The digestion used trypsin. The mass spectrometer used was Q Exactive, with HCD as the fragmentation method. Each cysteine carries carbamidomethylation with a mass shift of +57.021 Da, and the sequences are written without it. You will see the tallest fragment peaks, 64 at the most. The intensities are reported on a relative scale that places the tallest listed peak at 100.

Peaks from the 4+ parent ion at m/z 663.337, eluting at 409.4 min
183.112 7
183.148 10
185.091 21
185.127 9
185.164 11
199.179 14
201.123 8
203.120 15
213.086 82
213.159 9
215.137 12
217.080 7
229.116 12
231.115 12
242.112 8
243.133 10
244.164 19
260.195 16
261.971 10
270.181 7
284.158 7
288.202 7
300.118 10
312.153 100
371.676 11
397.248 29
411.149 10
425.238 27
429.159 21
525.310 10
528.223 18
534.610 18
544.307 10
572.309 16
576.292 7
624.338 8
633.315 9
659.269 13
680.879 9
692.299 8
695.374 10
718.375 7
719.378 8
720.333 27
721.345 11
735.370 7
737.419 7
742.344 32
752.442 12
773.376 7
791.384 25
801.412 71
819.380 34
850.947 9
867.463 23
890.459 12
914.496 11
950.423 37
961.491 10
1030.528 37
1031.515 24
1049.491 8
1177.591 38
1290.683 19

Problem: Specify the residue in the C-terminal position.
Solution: Lysine, K.

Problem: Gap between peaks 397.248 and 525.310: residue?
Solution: For a gap of 128.062, the match is glutamine (Q), with residue mass 128.059.

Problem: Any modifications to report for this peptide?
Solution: No modification to report.

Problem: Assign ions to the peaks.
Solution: 312.15 [int. VPD]; 801.41 [y13 2+]; 1177.59 [y9]; 950.42 [b8]; 1030.53 [y8]; 819.38 [b7]; 397.25 [y3]; 425.24 [int. PDVL]; 791.38 [a7]; 867.46 [y7]; 429.16 [int. PDSE]; 1290.68 [y10]; 528.22 [int. PDSEV]; 534.61 [y13 3+]; 260.20 [y2]; 659.27 [int. PDSEVM]; 752.44 [y6]; 525.31 [y4]; 695.37 [y11 2+]; 300.12 [int. PDS]; 850.95 [y14 2+]; 1049.49 [b9]; 735.37 [int. PDVLFY]

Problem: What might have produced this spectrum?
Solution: YKPDSEVMVPDVLFYDNLQHIK
Match confidence: secure
Alternative assignments: none

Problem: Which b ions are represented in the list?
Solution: b7, b8 and b9.

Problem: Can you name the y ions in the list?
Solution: y2, y3, y4, y6, y7, y8, y9, y10, y11, y13 and y14.

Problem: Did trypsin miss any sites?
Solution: None.